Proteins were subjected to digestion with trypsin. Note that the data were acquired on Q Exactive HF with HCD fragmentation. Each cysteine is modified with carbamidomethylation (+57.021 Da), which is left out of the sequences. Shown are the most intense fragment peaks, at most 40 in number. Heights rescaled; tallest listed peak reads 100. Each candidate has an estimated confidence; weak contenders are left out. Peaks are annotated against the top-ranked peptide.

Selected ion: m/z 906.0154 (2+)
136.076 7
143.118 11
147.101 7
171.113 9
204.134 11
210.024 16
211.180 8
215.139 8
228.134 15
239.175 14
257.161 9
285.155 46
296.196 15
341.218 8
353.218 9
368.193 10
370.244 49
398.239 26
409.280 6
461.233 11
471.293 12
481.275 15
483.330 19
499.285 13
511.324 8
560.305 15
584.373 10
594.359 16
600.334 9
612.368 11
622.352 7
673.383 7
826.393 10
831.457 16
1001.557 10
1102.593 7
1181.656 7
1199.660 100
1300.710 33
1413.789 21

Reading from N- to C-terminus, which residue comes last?
K, that is, lysine.

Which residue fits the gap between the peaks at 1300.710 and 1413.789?
They sit 113.079 apart, and that matches leucine or isoleucine (L/I) (residue mass 113.084).

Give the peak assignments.
mz,ion
204.134,y2
461.233,y4
560.305,y5
673.383,y6
831.457,y8
1001.557,y10
1199.660,y12
600.334,y12(2+)
1300.710,y13
1413.789,y14
171.113,b2
228.134,b3
285.155,b4
398.239,b5
511.324,b6
612.368,b7
1181.656,y12-H2O
594.359,b7-H2O
143.118,a2
257.161,a4
370.244,a5
483.330,a6
584.373,a7
215.139,internal LT
341.218,internal IVQ

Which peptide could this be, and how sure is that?
GLGGILTPTGLGTIVQEGK (99%)

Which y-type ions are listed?
y2, y4, y5, y6, y8, y10, y12, y13 and y14.

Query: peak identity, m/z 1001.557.
m/z 1001.557 is y10: the last 10 residues (GLGTIVQEGK), charge 1+.